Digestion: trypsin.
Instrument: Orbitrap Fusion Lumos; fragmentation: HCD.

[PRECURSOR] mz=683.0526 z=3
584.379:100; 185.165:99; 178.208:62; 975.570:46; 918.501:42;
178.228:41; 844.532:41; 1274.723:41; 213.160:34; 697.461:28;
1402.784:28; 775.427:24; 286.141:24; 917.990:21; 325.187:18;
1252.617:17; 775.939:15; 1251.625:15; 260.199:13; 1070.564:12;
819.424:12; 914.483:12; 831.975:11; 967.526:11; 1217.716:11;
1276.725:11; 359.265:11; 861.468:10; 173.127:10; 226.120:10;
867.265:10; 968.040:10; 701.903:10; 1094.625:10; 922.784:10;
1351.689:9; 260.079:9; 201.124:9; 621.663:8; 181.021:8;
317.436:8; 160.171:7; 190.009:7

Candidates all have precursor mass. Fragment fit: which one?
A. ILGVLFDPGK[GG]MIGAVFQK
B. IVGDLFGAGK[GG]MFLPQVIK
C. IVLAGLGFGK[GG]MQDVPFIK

Chosen: B (IVGDLFGAGK[GG]MFLPQVIK).

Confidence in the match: confident
Fragment assignments:
185.165  a_2
213.160  b_2
226.120  int(PQ)
260.199  y_2
286.141  int(GDL)
325.187  int(PQV)
359.265  y_3
584.379  y_5
697.461  y_6
701.903  y_12++
775.427  y_13++
831.975  y_14++
844.532  y_7
917.990  y_16++
967.526  y_17++
975.570  y_8
1217.716  y_9
1274.723  y_10
1402.784  y_12